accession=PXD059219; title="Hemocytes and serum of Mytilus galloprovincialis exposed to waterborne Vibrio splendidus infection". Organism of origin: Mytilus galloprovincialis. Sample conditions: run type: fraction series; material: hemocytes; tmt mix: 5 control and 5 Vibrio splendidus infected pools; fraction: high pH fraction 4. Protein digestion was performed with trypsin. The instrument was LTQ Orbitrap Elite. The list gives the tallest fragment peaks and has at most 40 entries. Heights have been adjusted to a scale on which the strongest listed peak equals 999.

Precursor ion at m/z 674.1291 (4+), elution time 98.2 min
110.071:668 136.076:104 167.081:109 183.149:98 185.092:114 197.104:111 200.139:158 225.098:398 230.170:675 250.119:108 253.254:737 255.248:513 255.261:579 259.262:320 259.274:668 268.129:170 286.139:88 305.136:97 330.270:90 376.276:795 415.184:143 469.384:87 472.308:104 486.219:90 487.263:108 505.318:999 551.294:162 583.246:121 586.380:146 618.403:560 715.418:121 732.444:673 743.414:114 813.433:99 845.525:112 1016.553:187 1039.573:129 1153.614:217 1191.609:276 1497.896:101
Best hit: HSQTEVK(tmt)NPLPSTEAINLEK(tmt), probability 90%
Modifications: a TMT 6/10/11-plex tag on K7 and a TMT 6/10/11-plex tag on K20; Elemental formula: C112[13C]8H199N29[15N]2O38; Theoretical neutral mass: 2692.4801 Da; Matched intensity: 59%; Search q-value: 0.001
Peak identities:
- 376.28: y1
- 505.32: y2
- 618.40: y3
- 732.44: y4
- 845.53: y5
- 225.10: b2
- 583.25: b5
- 1039.57: b7
- 1153.61: b8
- 715.42: y4-NH3
- 197.10: a2
- 167.08: PS-H2O internal
- 185.09: PS internal
- 268.13: PST-H2O internal
- 286.14: PST internal
- 415.18: PSTE internal
- 472.31: K(tmt)N internal
- 486.22: PSTEA internal
- 586.38: EVK(tmt) internal
- 110.07: H immonium
- 230.17: tag ion